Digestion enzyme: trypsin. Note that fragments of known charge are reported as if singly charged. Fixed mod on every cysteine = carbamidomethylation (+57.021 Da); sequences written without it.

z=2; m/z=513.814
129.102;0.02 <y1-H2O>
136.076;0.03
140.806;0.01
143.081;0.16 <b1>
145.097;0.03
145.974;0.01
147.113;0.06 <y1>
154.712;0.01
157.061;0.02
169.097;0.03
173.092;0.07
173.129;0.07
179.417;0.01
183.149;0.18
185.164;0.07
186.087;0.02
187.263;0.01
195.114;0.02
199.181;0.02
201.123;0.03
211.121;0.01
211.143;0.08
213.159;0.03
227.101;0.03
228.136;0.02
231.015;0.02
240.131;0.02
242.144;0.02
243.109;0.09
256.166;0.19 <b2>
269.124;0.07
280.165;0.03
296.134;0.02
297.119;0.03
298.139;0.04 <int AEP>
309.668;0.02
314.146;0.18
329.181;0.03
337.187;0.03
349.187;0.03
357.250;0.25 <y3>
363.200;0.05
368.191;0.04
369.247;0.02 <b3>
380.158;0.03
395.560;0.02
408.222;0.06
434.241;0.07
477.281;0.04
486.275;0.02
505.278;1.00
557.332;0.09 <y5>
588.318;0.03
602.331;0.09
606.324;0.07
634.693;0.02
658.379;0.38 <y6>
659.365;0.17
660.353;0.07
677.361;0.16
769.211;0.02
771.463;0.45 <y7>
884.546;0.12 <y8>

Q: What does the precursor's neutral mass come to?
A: 1025.613 Da. Working: subtract the proton mass 1.00728 from the m/z, then multiply by 2.

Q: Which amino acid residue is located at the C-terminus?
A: Lysine (K).

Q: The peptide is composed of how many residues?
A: It has 9 residues.

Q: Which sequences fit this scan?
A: (carb)-VIITAEPLK - 0.85